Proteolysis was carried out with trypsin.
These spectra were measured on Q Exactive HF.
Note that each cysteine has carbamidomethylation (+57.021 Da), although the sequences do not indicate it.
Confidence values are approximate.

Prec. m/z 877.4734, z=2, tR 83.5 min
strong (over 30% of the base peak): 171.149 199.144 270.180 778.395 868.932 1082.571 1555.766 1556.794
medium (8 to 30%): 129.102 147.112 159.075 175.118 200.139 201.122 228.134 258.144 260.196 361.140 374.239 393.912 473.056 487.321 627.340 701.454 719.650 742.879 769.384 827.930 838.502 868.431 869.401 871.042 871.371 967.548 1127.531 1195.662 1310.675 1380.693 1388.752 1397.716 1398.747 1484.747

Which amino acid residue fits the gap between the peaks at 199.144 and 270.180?
The residue matching the gap of 71.036 is alanine (A), residue mass 71.037.

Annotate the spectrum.
y1-H2O+ at 129.10, y1+ at 147.11, internal AS at 159.08, a2+ at 171.15, b2+ at 199.14, internal LN-CO at 200.14, internal LN at 228.13, internal VAS at 258.14, y2+ at 260.20, b3+ at 270.18, y3+ at 374.24, y4+ at 487.32, y6+ at 701.45, y13++ at 742.88, y14++ at 778.40, y15++ at 827.93, y7+ at 838.50, y8+ at 967.55, y9+ at 1082.57, y10+ at 1195.66, y11+ at 1310.68, b13+ at 1380.69, y12+ at 1397.72, y13+ at 1484.75, y14+ at 1555.77

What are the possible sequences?
- VVASSDLDEHTILNLK [very strong]

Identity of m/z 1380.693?
m/z 1380.693: b13+, the first 13 residues (VVASSDLDEHTIL), charge 1+.

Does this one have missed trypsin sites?
No site was missed.

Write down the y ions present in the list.
y1, y2, y3, y4, y6, y7, y8, y9, y10, y11, y12, y13, y14 and y15.